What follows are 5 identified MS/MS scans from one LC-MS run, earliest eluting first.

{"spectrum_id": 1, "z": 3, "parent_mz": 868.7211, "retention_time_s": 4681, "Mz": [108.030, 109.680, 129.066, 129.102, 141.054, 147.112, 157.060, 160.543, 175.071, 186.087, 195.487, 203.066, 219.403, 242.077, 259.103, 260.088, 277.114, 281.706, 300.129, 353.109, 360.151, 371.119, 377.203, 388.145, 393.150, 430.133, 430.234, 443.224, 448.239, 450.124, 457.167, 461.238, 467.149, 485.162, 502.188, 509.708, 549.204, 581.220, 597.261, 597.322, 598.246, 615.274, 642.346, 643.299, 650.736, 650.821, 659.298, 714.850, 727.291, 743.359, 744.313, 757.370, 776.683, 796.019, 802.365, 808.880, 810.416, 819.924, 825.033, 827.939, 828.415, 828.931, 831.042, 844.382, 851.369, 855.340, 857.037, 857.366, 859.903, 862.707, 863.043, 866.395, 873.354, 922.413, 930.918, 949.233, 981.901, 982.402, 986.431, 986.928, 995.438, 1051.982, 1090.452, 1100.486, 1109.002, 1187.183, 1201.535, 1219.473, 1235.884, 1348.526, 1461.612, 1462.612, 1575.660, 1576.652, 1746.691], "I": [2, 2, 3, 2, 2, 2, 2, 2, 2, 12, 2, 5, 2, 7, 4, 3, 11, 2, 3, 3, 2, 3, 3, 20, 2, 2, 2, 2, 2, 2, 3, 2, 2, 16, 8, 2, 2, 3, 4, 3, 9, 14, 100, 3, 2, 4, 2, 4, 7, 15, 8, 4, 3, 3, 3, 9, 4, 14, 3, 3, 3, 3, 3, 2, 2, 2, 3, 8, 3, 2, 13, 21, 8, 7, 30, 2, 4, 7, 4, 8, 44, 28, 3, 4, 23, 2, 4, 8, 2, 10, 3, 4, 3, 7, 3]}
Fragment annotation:
mz,ion
129.102,y1-H2O+
147.112,y1+
175.071,a2+
186.087,internal GQ
203.066,b2+
242.077,b3-H2O+
260.088,b3+
300.129,internal GQN
360.151,a4+
371.119,b4-NH3+
377.203,y3+
388.145,b4+
443.224,internal QKAD
448.239,y4+
485.162,b5-NH3+
502.188,b5+
597.261,b6-H2O+
598.246,b6-NH3+
615.274,b6+
642.346,y6+
650.821,y12++
714.850,y13++
727.291,b7-NH3+
743.359,y14++
744.313,b7+
757.370,y7+
808.880,y15++
828.415,y8+
855.340,b8-H2O+
862.707,precursor-H2O+++
863.043,precursor-NH3+++
866.395,y16++
873.354,b8+
930.918,y17++
981.901,b18++
982.402,b18++ M+1
986.431,y18-H2O++
986.928,y18-NH3++
995.438,y18++
1051.982,y19++
1100.486,y20-NH3++
1109.002,y20++
1201.535,y22++
Possible identities:
#1 N[+0.9840]SGQNLEEDMGQSEQKADPPATEK, 99%

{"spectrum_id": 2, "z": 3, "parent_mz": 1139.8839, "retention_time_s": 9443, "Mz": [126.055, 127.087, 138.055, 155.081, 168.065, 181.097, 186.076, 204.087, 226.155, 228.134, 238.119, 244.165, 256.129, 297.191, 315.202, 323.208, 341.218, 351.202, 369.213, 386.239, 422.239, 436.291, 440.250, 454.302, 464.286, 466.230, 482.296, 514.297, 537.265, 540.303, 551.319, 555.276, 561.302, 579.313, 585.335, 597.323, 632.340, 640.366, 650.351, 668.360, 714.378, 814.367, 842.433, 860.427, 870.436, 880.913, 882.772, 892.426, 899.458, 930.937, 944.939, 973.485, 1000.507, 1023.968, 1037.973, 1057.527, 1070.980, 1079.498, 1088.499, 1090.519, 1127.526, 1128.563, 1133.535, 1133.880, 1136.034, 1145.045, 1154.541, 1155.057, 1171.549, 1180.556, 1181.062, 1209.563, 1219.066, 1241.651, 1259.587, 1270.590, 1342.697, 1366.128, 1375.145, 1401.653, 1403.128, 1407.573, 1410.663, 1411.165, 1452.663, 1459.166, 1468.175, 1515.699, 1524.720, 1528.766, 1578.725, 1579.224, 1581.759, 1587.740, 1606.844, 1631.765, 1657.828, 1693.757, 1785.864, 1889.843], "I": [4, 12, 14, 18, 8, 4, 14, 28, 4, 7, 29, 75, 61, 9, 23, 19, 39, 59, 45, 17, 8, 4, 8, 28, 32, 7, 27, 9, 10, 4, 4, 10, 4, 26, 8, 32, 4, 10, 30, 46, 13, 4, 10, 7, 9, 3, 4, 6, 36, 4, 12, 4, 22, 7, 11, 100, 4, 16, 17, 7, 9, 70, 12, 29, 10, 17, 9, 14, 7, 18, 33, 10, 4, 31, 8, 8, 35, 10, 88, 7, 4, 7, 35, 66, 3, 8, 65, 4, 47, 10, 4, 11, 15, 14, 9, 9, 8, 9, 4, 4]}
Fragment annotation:
mz,ion
127.087,a2+
155.081,b2+
226.155,y2-H2O+
228.134,a3+
238.119,b3-H2O+
244.165,y2+
256.129,b3+
297.191,y3-H2O+
315.202,y3+
341.218,a4+
351.202,b4-H2O+
369.213,b4+
386.239,y4+
454.302,a5+
464.286,b5-H2O+
482.296,b5+
514.297,y5+
540.303,internal PTILD
579.313,b6-H2O+
585.335,y6+
597.323,b6+
640.366,a7+
650.351,b7-H2O+
668.360,b7+
714.378,y7+
842.433,y8+
899.458,y9+
944.939,b20++
1000.507,y10+
1037.973,b21++
1057.527,y11+
1079.498,b22-H2O++
1088.499,b22++
1090.519,y22++
1128.563,y12+
1133.535,precursor-H2O+++
1133.880,precursor-NH3+++
1136.034,b23-H2O++
1145.045,b23++
1154.541,y24++
1171.549,b24-H2O++
1180.556,b24++
1181.062,b24++ M+1
1219.066,y25++
1241.651,y13+
1259.587,b26++
1342.697,y14+
1366.128,y28-H2O++
1375.145,y28++
1401.653,y29-H2O++
1410.663,y29++
1411.165,y29++ M+1
1459.166,y30-H2O++
1468.175,y30++
1515.699,y31-H2O++
1524.720,y31++
1528.766,y15+
1578.725,b33-NH3++
1579.224,b33-NH3++ M+1
1631.765,b17+
1657.828,y16+
1785.864,y18+
Possible identities:
#1 GPTILDAPNTEGAHGAEGAEWTLAGTGQEAQAAPK picked at isotope +1, 90%

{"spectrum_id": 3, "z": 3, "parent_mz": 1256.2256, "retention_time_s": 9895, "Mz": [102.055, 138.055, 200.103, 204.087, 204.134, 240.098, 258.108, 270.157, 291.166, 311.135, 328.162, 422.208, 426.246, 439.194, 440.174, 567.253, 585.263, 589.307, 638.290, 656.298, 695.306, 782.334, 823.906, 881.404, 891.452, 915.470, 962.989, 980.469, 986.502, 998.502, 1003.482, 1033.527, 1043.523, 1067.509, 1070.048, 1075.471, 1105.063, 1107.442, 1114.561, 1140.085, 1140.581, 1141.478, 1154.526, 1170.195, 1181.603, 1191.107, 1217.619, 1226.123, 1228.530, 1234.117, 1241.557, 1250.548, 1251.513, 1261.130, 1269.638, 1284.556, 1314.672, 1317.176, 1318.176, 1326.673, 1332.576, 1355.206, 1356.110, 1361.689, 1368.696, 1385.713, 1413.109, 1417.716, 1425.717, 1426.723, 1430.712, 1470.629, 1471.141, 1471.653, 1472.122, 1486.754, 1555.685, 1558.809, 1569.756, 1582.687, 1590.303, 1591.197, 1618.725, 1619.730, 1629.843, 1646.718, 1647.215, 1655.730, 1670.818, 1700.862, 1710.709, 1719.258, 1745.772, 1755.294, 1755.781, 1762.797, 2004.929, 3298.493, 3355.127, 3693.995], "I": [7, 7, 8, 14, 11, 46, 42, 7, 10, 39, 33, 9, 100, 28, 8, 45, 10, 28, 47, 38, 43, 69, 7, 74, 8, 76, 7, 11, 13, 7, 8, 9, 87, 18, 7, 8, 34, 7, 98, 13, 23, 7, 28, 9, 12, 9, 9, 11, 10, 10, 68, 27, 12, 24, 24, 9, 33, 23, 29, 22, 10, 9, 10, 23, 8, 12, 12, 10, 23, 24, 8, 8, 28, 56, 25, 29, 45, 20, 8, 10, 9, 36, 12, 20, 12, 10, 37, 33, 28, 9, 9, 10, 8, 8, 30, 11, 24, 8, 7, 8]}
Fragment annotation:
mz,ion
102.055,a1+
204.134,y2+
240.098,b2-H2O+
258.108,b2+
291.166,y3+
311.135,b3-H2O+
328.162,internal QAQ
422.208,y4+
439.194,b4-H2O+
440.174,b4-NH3+
567.253,b5-H2O+
585.263,b5+
638.290,y6+
656.298,b6+
695.306,y7+
782.334,y8+
881.404,y9+
980.469,y10+
1067.509,y11+
1154.526,y12+
1170.195,y34+++
1241.557,y24++
1284.556,b12+
1413.109,y27++
1470.629,y28++
1471.141,y28++ M+1
1471.653,y15+
1555.685,y30++
1582.687,y31-NH3++
1591.197,y31++
1618.725,y16+
1619.730,y16+ M+1
1646.718,y32-NH3++
1647.215,y32-NH3++ M+1
1719.258,y33++
1745.772,y34-H2O++
Possible identities:
#1 EQAQQAGLDDEVPHGQESDLFSETSSVVSGSEMSGK picked at isotope +1, 90%

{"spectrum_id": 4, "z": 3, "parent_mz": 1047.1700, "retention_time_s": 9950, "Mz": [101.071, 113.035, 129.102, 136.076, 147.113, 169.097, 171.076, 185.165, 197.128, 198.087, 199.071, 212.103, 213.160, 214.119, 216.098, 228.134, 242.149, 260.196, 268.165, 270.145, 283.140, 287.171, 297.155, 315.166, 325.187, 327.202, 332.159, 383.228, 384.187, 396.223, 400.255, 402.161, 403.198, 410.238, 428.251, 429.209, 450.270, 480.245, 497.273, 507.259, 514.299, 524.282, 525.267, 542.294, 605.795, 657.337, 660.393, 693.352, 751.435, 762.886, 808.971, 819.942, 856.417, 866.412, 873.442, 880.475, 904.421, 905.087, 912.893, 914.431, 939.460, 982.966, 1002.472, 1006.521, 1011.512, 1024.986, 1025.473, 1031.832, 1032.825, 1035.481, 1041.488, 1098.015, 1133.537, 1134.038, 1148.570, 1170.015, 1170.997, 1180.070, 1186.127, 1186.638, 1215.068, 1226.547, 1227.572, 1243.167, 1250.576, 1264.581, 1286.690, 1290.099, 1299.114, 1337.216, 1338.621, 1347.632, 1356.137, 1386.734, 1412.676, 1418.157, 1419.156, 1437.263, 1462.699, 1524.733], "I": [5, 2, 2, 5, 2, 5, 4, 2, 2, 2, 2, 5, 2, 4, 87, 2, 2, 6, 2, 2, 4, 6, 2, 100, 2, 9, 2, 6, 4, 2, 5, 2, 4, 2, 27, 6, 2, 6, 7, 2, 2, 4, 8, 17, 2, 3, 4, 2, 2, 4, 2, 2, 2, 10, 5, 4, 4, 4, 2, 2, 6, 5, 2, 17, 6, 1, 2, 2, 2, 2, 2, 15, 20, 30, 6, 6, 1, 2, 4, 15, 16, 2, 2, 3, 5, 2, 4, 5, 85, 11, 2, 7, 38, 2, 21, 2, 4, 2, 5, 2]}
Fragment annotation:
mz,ion
101.071,Q immonium
129.102,y1-H2O+
136.076,Y immonium
147.113,y1+
169.097,internal PA
185.165,internal VI-CO
198.087,b2-H2O+
199.071,b2-NH3+
212.103,internal NP
213.160,internal VI
214.119,internal NV
216.098,b2+
228.134,internal IN
260.196,y2+
283.140,internal NPA
287.171,a3+
297.155,b3-H2O+
315.166,b3+
325.187,internal INP
327.202,internal NVI
332.159,internal PAY
396.223,internal INPA
400.255,a4+
402.161,internal ESGQ
403.198,internal PAYA
410.238,b4-H2O+
428.251,b4+
514.299,a5+
524.282,b5-H2O+
525.267,b5-NH3+
542.294,b5+
660.393,y6+
693.352,b7-NH3+
856.417,b8-NH3+
873.442,b8+
880.475,y8+
939.460,y17++
982.966,y18++
1011.512,y9+
1098.015,y20++
1133.537,y21++
1134.038,y21++ M+1
1148.570,y10+
1215.068,y22++
1250.576,y23++
1290.099,y24-H2O++
1299.114,y24++
1347.632,y25-NH3++
1356.137,y25++
1412.676,y26++
Possible identities:
#1 TNVINPAYATESGQTENSLHMGYSALEIK picked at isotope +1, 90%

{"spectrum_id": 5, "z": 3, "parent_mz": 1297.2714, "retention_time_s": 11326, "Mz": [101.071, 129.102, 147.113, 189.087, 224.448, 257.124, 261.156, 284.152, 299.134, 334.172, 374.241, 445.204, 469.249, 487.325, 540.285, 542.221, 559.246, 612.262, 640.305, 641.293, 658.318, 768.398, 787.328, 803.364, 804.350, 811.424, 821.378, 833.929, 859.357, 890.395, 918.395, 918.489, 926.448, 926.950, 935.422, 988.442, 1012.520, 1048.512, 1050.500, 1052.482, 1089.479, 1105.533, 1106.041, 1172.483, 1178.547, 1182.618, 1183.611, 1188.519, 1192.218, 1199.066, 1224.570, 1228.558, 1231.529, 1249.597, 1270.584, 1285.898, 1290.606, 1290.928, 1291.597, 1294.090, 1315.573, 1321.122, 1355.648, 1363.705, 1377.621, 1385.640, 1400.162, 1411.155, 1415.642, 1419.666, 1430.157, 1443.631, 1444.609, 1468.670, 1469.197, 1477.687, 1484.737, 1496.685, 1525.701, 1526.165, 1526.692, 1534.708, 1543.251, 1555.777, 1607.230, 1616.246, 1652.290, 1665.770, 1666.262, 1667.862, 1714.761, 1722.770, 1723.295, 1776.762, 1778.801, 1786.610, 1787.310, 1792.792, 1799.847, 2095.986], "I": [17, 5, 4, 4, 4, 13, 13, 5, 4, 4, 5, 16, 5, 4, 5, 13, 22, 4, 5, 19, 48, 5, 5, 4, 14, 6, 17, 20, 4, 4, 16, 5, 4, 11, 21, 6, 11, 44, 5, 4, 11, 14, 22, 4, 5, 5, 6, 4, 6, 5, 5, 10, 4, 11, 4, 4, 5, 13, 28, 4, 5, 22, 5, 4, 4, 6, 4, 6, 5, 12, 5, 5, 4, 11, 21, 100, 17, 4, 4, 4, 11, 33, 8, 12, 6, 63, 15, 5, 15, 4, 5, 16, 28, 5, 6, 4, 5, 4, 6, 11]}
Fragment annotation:
mz,ion
101.071,Q immonium
129.102,y1-H2O+
147.113,y1+
189.087,b2+
257.124,internal QQ
261.156,y2+
299.134,b3-H2O+
374.241,y3+
445.204,b4+
487.325,y4+
542.221,b5-NH3+
559.246,b5+
640.305,b6-H2O+
641.293,b6-NH3+
658.318,b6+
803.364,b7-H2O+
804.350,b7-NH3+
811.424,y14++
821.378,b7+
918.395,b8-NH3+
926.448,y16++
926.950,y16++ M+1
935.422,b8+
1048.512,y18++
1105.533,y19++
1106.041,y19++ M+1
1231.529,b11-NH3+
1290.928,precursor-H2O+++
1321.122,y23++
1385.640,y24++
1468.670,y26-H2O++
1477.687,y26++
1525.701,y27-H2O++
1534.708,y27++
1607.230,y28-H2O++
1616.246,y28++
1665.770,y29++
1666.262,y29++ M+1
Possible identities:
#1 TSQQNVYNPSEGSTWNPFDDDNFSKLTAEELLNK picked at isotope +1, 90%

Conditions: The sample is from Homo sapiens. The sample: material: cells; strain: 143B.TK- and its rho0 derivative (mixed); method: SILAC labelling, Q Exactive; silac mix: rho0 cells versus parental 143B.TK- cells. The peptides result from digestion with trypsin. Fragmented using HCD.